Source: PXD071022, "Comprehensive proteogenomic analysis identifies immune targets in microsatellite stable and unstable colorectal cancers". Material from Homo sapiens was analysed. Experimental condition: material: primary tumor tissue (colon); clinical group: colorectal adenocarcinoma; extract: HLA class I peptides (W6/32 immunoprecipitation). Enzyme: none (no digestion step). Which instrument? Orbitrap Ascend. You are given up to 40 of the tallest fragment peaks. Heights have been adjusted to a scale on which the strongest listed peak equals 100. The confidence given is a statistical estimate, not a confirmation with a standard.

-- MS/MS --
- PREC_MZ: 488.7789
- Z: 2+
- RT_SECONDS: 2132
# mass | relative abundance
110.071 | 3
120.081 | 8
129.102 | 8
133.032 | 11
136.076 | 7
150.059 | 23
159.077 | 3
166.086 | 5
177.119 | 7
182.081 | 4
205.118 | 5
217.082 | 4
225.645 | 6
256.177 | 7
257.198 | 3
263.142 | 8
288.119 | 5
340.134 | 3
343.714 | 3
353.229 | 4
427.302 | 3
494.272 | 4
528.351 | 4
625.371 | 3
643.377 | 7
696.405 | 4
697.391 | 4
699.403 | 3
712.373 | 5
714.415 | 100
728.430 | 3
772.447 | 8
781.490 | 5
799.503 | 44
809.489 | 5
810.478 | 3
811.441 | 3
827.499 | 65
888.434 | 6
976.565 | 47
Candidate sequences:
1. KKAVTDAIM - 0.99
Mods: none | Formula: C42H77N11O13S | Matched intensity: 63% | Bonds covered: 6 of 8 | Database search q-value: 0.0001 | Protein match: E3 ubiquitin-protein ligase synoviolin (SYVN1, Q86TM6) | Position in protein: 256-264 | Protein's organism: Homo sapiens | Order not fixed by the main ion series: A3-V4
Peak labels: b_7 = 714.415 | b_8 = 827.499 | a_8 = 799.503 | y_1 = 150.059 | y_2 = 263.142 | b_6 = 643.377 | TDA internal = 288.119 | b_8-18 = 809.489 | b_5 = 528.351 | b_7-18 = 696.405 | b_7-17 = 697.391 | TD internal = 217.082 | b_2 = 257.198 | b_4 = 427.302 | b_6-18 = 625.371 | b_8-17 = 810.478